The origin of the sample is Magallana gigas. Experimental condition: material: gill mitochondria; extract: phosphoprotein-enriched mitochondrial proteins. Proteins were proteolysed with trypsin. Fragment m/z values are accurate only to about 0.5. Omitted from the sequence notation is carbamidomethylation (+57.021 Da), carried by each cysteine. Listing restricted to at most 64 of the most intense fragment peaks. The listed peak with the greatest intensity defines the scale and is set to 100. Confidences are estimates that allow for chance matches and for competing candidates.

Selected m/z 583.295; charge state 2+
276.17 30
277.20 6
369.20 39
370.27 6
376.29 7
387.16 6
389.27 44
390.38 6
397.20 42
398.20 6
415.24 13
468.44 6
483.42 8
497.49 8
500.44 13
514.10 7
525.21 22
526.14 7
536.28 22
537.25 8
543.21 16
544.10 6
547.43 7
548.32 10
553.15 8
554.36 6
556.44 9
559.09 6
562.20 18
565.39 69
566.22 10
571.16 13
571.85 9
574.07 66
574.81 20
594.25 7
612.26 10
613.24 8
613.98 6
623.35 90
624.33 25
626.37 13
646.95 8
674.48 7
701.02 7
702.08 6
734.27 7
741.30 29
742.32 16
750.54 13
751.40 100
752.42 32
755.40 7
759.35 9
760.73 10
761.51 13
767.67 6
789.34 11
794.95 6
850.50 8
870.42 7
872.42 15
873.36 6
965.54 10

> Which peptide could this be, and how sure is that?
EADVQSFLTR
Confidence: 0.99
Other contenders: none in contention

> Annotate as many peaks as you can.
276.17 y2, 376.29 y6(2+), 387.16 a4, 389.27 y3, 390.38 y3 iso1, 397.20 b4-18, 415.24 b4, 483.42 y8(2+), 525.21 b5-18, 536.28 y4, 537.25 y4 iso1, 543.21 b5, 544.10 b5 iso1, 574.07 precursor-18(2+), 612.26 b6-18, 623.35 y5, 624.33 y5 iso1, 751.40 y6, 752.42 y6 iso1, 759.35 b7-18, 850.50 y7, 872.42 b8-18, 965.54 y8

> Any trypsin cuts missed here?
Missed cleavages: none.

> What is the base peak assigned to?
You are looking at y6 at m/z 751.40, which corresponds to the last 6 residues (QSFLTR), charge 1+.

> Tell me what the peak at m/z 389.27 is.
m/z: 389.27 | Ion: y3 | Description: the last 3 residues (LTR), charge 1+

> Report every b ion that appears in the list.
b4 and b5.